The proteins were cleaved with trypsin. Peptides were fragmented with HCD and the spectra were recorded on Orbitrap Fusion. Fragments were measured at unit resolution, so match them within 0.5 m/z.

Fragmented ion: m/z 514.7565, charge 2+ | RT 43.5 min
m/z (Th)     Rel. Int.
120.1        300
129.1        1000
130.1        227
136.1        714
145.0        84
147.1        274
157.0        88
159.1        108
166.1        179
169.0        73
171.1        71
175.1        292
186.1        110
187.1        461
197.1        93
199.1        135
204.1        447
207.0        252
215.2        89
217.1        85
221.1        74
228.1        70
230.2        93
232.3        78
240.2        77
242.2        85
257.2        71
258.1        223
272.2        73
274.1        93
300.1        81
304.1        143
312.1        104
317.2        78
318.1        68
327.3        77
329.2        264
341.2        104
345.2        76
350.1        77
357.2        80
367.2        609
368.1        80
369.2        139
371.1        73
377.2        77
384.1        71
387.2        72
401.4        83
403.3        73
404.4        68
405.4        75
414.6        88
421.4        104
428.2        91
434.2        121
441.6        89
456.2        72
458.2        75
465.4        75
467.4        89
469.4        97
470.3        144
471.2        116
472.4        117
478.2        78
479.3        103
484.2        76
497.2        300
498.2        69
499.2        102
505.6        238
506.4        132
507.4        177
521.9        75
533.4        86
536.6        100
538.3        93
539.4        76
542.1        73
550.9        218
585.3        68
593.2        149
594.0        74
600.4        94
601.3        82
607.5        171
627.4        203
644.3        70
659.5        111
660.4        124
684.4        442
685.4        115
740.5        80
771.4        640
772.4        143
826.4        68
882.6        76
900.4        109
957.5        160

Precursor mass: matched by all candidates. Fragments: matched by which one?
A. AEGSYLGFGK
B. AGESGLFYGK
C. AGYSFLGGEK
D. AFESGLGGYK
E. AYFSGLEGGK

AGESGLFYGK, labeled B. Matched fragment ions of the b and y series: 10 for A, 13 for B, 7 for C, 8 for D and 6 for E.

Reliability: 99%
Peak labels: 129.1 is b2, 136.1 is Imm-Y, 771.4 is y7, 367.2 is y3, 187.1 is y2-NH3, 204.1 is y2, 684.4 is y6, 497.2 is b6-H2O or y4-NH3, 120.1 is Imm-F, 147.1 is y1, 258.1 is b3, 627.4 is y5, 957.5 is y9, 772.4 is y7 iso1, 685.4 is y6 iso1, 186.1 is y2-H2O, 900.4 is y8, 479.3 is y9++, 230.2 is a3, 368.1 is y3 iso1, 317.2 is a4, 240.2 is b3-H2O, 327.3 is b4-H2O, 350.1 is y3-NH3, 345.2 is b4, 384.1 is b5-H2O, 644.3 is b7-H2O